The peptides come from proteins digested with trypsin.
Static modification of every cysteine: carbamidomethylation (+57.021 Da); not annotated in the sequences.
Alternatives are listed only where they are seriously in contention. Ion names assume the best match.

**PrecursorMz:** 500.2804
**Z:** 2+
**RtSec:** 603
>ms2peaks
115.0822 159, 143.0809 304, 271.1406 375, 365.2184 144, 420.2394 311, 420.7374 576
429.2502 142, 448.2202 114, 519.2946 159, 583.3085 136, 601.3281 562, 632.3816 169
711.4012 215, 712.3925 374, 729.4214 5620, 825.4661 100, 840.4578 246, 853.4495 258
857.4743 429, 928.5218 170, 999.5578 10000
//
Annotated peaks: 519.29 y4, 632.38 y5, 729.42 y6, 365.22 y6++, 857.47 y7, 429.25 y7++, 928.52 y8, 143.08 b2, 271.14 b3, 853.45 b8, 711.40 y6-H2O, 712.39 y6-NH3, 840.46 y7-NH3, 420.24 y7-H2O++, 420.74 y7-NH3++, 115.08 a2, 825.47 a8, 999.56 precursor
Best candidate: AAQPLRSEK 99%
PTMs: none
Elemental formula: C42H74N14O14
Theoretical neutral mass: 998.5509 Da
Intensity explained: 96%
Backbone bonds with an ion: 6 of 8
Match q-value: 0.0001
Observed mass: 998.546 Da